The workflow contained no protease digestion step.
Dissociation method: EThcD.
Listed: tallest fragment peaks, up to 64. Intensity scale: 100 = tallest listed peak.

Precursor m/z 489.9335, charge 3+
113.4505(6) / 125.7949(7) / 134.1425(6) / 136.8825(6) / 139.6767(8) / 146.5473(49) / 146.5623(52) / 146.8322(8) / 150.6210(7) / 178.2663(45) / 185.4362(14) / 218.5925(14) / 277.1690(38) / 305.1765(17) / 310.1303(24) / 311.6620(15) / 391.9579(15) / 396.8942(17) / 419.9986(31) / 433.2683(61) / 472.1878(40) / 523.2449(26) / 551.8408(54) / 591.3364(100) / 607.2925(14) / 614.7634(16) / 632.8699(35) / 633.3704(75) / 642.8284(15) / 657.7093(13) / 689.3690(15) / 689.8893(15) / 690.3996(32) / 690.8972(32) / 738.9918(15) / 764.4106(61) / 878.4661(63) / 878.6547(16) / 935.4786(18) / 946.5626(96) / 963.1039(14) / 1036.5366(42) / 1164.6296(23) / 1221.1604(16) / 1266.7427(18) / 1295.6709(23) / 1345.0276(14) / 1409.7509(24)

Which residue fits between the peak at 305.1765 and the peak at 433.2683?
The distance between the peaks is 128.0918, which fits the residue mass of lysine (K), 128.0950.

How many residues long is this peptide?
It has 12 residues.

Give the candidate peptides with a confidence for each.
RMKTGNKIRYNS - confident, 99%

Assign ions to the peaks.
c2	305.1765
c3	433.2683
z4	523.2449
c9^2	551.8408
c5	591.3364
c10^2	633.3704
c11^2	690.3996
c11^2 M+1	690.8972
z6	764.4106
z7	878.4661
z8	935.4786
c8	946.5626
z9	1036.5366
z10	1164.6296
z11	1295.6709

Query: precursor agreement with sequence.
The m/z calculates to 489.9331, so the error is +0.7 ppm.